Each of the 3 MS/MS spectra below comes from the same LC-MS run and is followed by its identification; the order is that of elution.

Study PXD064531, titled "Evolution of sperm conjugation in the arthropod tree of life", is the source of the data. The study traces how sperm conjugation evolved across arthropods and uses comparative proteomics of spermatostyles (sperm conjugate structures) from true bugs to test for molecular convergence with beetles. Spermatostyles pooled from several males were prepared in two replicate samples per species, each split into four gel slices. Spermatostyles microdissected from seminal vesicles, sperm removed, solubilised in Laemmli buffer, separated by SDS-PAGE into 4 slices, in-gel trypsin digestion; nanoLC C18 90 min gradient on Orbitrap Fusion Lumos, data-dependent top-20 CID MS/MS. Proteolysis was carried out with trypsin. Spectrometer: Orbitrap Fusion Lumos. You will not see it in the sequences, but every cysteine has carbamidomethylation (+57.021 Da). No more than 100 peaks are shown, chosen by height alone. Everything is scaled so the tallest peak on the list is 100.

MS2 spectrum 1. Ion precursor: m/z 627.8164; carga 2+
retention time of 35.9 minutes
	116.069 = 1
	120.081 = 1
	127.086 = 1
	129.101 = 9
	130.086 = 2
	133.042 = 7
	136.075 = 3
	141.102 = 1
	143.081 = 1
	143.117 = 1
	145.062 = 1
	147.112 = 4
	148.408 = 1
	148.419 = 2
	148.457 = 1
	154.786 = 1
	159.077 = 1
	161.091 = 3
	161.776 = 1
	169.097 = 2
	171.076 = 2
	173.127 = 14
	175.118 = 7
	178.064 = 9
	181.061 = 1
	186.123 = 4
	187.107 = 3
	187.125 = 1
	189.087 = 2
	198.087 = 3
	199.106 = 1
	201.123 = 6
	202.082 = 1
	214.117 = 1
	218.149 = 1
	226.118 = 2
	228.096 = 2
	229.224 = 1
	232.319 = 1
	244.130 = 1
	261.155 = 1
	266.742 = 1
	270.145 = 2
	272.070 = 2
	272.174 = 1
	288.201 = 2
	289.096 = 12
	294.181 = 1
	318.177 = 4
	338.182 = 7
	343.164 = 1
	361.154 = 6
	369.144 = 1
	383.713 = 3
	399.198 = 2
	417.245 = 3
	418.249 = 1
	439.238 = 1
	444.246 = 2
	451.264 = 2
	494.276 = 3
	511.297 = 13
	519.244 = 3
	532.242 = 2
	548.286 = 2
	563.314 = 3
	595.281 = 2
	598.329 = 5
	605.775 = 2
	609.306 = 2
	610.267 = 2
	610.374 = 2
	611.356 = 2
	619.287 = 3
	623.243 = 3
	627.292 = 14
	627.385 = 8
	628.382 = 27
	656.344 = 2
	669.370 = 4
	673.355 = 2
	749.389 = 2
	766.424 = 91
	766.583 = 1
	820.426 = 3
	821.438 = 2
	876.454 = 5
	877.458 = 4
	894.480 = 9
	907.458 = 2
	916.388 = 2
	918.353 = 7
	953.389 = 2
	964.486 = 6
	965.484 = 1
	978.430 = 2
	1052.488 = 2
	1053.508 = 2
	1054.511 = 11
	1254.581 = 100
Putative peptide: TVCQPASPPAAR
Certainty: 99%
Fragment annotation:
175.12  y1+
511.30  y5+
598.33  y6+
669.37  y7+
766.42  y8+
383.71  y8++
894.48  y9+
1054.51  y10+
201.12  b2+
361.15  b3+
494.28  y5-NH3+
749.39  y8-NH3+
519.24  y10-NH3++
173.13  a2+
133.04  imm C(cam)

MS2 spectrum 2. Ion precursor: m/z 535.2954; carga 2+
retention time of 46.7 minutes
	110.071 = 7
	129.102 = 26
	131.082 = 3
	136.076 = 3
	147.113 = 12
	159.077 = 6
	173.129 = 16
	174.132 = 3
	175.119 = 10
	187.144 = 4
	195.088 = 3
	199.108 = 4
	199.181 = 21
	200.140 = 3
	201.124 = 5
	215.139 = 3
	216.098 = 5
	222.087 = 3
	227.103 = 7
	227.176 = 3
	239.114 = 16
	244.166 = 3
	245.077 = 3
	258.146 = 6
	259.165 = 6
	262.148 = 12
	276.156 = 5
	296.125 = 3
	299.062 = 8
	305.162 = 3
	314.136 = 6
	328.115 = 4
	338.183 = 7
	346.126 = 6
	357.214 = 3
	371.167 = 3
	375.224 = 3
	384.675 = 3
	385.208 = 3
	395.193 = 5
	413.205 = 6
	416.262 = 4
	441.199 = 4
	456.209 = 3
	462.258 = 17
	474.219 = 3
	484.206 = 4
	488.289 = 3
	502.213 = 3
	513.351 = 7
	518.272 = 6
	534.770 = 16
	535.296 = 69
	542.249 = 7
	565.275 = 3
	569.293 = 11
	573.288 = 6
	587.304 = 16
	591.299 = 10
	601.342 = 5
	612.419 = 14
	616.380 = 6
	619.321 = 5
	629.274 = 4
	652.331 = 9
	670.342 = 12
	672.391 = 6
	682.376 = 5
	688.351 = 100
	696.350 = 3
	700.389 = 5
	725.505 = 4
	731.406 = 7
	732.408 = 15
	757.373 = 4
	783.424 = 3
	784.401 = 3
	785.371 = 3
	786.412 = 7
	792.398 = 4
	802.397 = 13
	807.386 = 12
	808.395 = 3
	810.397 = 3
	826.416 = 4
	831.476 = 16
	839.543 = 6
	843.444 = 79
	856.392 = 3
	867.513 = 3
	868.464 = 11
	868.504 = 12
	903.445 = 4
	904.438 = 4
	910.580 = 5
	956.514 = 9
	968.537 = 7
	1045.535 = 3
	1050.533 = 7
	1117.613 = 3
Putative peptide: THVIMNNLK
Certainty: 90%
Fragment annotation:
147.11  y1+
619.32  y5+
732.41  y6+
831.48  y7+
968.54  y8+
239.11  b2+
338.18  b3+
696.35  b6+
810.40  b7+
129.10  y1-H2O+
357.21  y3-NH3+
535.30  p++
110.07  imm H

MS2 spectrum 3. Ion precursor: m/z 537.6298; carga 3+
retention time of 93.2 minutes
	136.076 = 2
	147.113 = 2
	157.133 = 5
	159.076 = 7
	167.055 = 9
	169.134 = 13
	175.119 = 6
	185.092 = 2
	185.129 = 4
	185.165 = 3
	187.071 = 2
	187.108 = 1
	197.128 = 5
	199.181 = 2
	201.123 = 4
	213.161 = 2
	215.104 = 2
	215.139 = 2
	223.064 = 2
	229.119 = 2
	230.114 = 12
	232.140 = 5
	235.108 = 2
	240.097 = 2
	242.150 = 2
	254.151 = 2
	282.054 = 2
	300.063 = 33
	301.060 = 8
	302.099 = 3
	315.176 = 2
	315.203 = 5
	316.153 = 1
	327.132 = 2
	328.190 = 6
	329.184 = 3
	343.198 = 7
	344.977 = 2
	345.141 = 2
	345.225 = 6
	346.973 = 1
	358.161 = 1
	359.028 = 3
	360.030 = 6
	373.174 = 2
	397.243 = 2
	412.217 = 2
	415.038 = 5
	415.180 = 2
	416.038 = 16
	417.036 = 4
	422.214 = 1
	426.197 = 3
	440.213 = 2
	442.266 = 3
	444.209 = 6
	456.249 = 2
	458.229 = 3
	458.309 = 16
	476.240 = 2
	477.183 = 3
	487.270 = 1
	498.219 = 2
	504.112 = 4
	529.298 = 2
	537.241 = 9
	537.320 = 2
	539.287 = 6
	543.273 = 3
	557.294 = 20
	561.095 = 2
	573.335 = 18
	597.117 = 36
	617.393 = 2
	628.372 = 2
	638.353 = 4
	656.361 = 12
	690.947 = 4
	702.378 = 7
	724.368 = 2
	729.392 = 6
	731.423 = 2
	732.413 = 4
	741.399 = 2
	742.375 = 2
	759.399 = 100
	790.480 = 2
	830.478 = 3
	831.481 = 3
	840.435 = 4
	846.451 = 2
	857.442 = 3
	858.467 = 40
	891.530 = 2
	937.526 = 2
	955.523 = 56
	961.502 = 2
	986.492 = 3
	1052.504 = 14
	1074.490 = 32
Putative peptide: TGAIVDVPVGEDLLGR
Certainty: 99%
Fragment annotation:
175.12  y1+
232.14  y2+
345.23  y3+
458.31  y4+
573.34  y5+
702.38  y6+
759.40  y7+
858.47  y8+
955.52  y9+
159.08  b2+
230.11  b3+
343.20  b4+
442.27  b5+
557.29  b6+
656.36  b7+
742.38  y7-NH3+
539.29  b6-H2O+
638.35  b7-H2O+
315.20  a4+
529.30  a6+
157.13  internal AI-CO
169.13  internal VP-CO
185.13  internal AI
185.17  internal IV-CO
187.07  internal GE
187.11  internal VD-CO
197.13  internal VP
201.12  internal DL-CO
213.16  internal IV
215.10  internal VD
229.12  internal DL
242.15  internal GAI
254.15  internal PVG
302.10  internal GED
358.16  internal EDL
415.18  internal GEDL
498.22  internal PVGED